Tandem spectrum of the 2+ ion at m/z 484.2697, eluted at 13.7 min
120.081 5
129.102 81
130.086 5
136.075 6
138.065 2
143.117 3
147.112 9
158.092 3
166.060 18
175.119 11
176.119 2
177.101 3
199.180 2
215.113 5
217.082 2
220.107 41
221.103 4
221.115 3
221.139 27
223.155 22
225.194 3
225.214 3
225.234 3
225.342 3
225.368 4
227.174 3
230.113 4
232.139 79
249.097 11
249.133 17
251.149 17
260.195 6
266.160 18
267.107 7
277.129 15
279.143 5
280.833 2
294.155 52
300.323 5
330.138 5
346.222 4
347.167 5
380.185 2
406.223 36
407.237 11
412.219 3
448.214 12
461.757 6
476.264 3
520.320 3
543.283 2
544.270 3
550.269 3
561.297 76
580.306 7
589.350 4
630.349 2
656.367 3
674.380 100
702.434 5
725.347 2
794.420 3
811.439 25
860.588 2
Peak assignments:
175.119,y1 +R
232.139,y2 +G
347.167,y3 +D
448.214,y4 +T
561.297,y5 +L
674.380,y6 +I
811.439,y7 +H
406.223,y7^2
294.155,b2 +(cam)-VH
407.237,b3 +I
520.320,b4 +L
158.092,y1-17
215.113,y2-17
330.138,y3-17
543.283,y5-18
544.270,y5-17
656.367,y6-18
794.420,y7-17
129.102,a1
266.160,a2
199.180,int. IL-28
217.082,int. TD
223.155,int. HI-28
227.174,int. IL
251.149,int. HI
Candidate: (cam)-VHILTDGR, 85%
PTMs: carbamidomethylation on the N-terminus
Formula: C41H70N14O13
Calculated monoisotopic mass: 966.5247 Da
Order not shown by the fragments: none

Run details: organism=Arabidopsis thaliana. Sample conditions: material: anthers; time: flower stage 12-15; extract: immunoprecipitate. Peptides were produced with trypsin as the protease. MS/MS on LTQ, fragmentation by HCD.